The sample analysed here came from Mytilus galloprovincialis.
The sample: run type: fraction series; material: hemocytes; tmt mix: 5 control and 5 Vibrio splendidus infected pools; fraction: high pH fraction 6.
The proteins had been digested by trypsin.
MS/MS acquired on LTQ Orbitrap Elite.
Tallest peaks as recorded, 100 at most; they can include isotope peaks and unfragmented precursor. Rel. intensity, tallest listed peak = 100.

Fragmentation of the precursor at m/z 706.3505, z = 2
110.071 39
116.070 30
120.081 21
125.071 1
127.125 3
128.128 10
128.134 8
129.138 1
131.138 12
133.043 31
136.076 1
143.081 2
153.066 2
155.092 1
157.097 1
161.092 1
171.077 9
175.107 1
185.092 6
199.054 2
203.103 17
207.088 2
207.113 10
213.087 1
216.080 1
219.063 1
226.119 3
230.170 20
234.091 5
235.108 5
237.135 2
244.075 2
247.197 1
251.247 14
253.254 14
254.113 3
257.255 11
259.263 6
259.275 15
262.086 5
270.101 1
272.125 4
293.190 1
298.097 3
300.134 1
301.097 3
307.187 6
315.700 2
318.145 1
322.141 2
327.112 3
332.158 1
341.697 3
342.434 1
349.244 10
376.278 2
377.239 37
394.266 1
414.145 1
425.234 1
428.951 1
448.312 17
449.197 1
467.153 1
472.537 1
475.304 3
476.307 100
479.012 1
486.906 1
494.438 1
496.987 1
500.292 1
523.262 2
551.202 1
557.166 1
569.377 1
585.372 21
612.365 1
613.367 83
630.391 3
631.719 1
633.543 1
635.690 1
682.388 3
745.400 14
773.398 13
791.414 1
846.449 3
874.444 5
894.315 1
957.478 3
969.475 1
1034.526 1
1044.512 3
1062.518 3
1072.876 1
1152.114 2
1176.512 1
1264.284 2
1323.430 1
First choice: (+229.16)-FVHC(+57.02)TTSFSP (confidence 99%)
Modifications: a TMT 6/10/11-plex tag on the N-terminus and carbamidomethylation on C4
Elemental formula: C61[13C]4H95N14[15N]O18S
Monoisotopic mass: 1410.6805 Da
Precursor error: +4.2 ppm
Share of listed intensity explained: 77%
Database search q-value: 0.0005
Precursor neutral mass: 1410.686 Da
Stretches of unproven order: T6-S7
What each peak is:
mz,ion
110.071,Imm-H
116.070,y1
120.081,Imm-F
127.125,tag reporter
128.128,tag reporter
128.134,tag reporter
129.138,tag reporter
131.138,tag reporter
133.043,Imm-C(cam)
185.092,y2-H2O
203.103,y2
207.113,int. SF-CO
230.170,intact tag
234.091,int. C(+57.02)T-CO
235.108,int. SF
237.135,int. VH
244.075,int. C(+57.02)T-H2O
262.086,int. C(+57.02)T
270.101,int. HC(+57.02)-CO
298.097,int. HC(+57.02)
322.141,int. SFS
332.158,y3-H2O
349.244,a1
377.239,b1
448.312,a2
476.307,b2
585.372,a3
613.367,b3
745.400,a4
773.398,b4
846.449,a5
874.444,b5
957.478,b6-H2O
1034.526,a7
1044.512,b7-H2O
1062.518,b7